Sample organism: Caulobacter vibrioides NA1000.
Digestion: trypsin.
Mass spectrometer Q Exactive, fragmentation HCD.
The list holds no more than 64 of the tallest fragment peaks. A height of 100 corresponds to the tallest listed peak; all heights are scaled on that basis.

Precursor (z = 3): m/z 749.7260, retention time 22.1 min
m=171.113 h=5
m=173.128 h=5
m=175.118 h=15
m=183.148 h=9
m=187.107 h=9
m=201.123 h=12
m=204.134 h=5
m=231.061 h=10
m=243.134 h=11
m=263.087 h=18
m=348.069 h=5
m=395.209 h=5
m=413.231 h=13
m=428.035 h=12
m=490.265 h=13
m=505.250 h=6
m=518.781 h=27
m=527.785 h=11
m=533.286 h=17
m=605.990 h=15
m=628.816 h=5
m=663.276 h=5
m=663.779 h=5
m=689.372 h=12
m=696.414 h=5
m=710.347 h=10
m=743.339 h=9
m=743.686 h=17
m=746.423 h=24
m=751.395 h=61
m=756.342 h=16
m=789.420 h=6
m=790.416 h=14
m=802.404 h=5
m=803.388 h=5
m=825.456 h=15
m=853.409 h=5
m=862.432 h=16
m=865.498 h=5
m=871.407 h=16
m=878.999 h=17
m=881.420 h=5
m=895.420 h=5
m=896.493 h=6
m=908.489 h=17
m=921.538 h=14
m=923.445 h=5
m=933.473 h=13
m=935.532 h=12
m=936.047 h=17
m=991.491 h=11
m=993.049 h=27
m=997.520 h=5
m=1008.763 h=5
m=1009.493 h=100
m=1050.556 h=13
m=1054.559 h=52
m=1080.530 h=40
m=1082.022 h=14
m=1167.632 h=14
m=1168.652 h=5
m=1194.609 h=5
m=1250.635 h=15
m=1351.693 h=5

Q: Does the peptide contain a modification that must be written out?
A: The answer is no.

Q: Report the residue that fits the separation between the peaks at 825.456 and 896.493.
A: The distance between the peaks is 71.037, which fits the residue mass of alanine (A), 71.037.

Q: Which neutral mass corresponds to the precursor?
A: 2246.156 Da, obtained as 3 × (m/z − 1.00728).

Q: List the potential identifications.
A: LRNAAGLEATGIAPRPPAIDDE
Reliability: almost certain, 99%
Competing matches: -

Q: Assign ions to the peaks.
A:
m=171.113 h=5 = int(GL)
m=173.128 h=5 = ?
m=175.118 h=15 = ?
m=183.148 h=9 = ?
m=187.107 h=9 = ?
m=201.123 h=12 = ?
m=204.134 h=5 = ?
m=231.061 h=10 = int(DD)
m=243.134 h=11 = int(LE)
m=263.087 h=18 = y2
m=348.069 h=5 = ?
m=395.209 h=5 = ?
m=413.231 h=13 = b8++
m=428.035 h=12 = ?
m=490.265 h=13 = b10-H2O++
m=505.250 h=6 = y9++
m=518.781 h=27 = b11-H2O++
m=527.785 h=11 = b11++
m=533.286 h=17 = ?
m=605.990 h=15 = ?
m=628.816 h=5 = ?
m=663.276 h=5 = ?
m=663.779 h=5 = ?
m=689.372 h=12 = ?
m=696.414 h=5 = b7
m=710.347 h=10 = ?
m=743.339 h=9 = ?
m=743.686 h=17 = ?
m=746.423 h=24 = b15++
m=751.395 h=61 = ?
m=756.342 h=16 = y7
m=789.420 h=6 = ?
m=790.416 h=14 = ?
m=802.404 h=5 = ?
m=803.388 h=5 = ?
m=825.456 h=15 = b8
m=853.409 h=5 = ?
m=862.432 h=16 = ?
m=865.498 h=5 = ?
m=871.407 h=16 = ?
m=878.999 h=17 = b18++
m=881.420 h=5 = ?
m=895.420 h=5 = y8-NH3
m=896.493 h=6 = b9
m=908.489 h=17 = ?
m=921.538 h=14 = ?
m=923.445 h=5 = ?
m=933.473 h=13 = ?
m=935.532 h=12 = b19++
m=936.047 h=17 = ?
m=991.491 h=11 = y9-H2O
m=993.049 h=27 = b20++
m=997.520 h=5 = ?
m=1008.763 h=5 = ?
m=1009.493 h=100 = y9
m=1050.556 h=13 = b21++
m=1054.559 h=52 = b11
m=1080.530 h=40 = y10
m=1082.022 h=14 = ?
m=1167.632 h=14 = ?
m=1168.652 h=5 = ?
m=1194.609 h=5 = ?
m=1250.635 h=15 = y12
m=1351.693 h=5 = y13

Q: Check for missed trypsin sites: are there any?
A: The sequence shows 1: after R2.

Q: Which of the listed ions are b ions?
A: b7, b8, b9, b11, b15, b18, b19, b20 and b21.

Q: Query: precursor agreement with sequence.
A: Computed m/z 749.7291, giving -4.2 ppm error.